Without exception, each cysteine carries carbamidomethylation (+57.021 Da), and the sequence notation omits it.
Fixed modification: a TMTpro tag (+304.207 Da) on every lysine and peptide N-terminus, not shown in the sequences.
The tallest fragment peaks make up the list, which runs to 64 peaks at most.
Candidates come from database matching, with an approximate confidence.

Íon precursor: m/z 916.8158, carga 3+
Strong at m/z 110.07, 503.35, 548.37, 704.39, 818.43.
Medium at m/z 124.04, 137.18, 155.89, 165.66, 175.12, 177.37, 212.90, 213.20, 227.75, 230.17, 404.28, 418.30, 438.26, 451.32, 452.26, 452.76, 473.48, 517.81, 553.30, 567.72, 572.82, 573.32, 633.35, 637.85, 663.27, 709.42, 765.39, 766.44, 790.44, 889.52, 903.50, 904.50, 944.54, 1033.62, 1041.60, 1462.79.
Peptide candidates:
- LYQGHLQEESGPPPESM[Oxidation]PK (confidence 90%)
Modifications: oxidation on M17
Molecular formula: C109[13C]14H192N26[15N]4O38S
Calculated monoisotopic mass: 2747.4086 Da
Error: +6.2 ppm
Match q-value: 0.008
Species: Homo sapiens
Measured neutral mass: 2747.426 Da
Residues whose order the peaks leave open: Y2-Q3, L6-Q7, E8-P12, P13-M17
Fragment annotation:
immonium H: 110.07
b1: 418.30
y1: 451.32
b5^2+: 452.26
b5^2+ isotope: 452.76
y2: 548.37
y7^2+: 553.30
b7^2+: 572.82
b7^2+ isotope: 573.32
b3: 709.42
b11-NH3^2+: 765.39
b4: 766.44
b5: 903.50
y6-CH4SO: 944.54

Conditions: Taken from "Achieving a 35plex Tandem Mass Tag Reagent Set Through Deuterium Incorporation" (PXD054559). Derived from Homo sapiens. Sample details: material: cells. Cleavage enzyme: trypsin. Fragmentation technique: HCD.